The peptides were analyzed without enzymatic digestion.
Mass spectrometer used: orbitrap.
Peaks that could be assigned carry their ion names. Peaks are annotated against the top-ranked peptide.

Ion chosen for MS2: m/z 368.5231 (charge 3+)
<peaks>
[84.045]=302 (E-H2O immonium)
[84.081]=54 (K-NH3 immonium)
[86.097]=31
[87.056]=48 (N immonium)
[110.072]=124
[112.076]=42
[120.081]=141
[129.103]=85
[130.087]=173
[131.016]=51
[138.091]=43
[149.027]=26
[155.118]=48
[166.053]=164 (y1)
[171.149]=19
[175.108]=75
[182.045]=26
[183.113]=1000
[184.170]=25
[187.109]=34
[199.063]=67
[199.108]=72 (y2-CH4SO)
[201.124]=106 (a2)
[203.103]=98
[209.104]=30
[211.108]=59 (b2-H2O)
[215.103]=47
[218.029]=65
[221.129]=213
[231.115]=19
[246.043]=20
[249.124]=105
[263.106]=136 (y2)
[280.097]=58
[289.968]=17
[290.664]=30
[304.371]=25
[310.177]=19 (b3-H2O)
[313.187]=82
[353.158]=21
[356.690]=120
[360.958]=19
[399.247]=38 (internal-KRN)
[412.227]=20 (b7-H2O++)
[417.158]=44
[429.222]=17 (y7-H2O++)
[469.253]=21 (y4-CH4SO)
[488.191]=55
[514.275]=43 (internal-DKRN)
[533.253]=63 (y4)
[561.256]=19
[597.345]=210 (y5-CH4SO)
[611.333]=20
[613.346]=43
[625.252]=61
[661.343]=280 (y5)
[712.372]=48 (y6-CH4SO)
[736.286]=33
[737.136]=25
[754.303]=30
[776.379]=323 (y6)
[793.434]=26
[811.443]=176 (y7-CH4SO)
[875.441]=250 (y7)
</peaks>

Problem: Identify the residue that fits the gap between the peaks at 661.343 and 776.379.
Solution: The match is aspartate (D): gap 115.036, residue mass 115.027.

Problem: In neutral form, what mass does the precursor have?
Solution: 1102.547 Da = 3 × (m/z − 1.00728).

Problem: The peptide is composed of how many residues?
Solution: 9 residues in total.

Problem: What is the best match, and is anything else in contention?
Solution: EVVDKRNPM[+15.9949]
Probability: 0.99
Not ruled out: none

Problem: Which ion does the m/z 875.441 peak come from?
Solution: The signal at m/z 875.441 is annotated y7: the last 7 residues (VDKRNPM), charge 1+.

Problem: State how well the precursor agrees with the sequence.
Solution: Against the calculated m/z of 368.5220, the error is +3.1 ppm.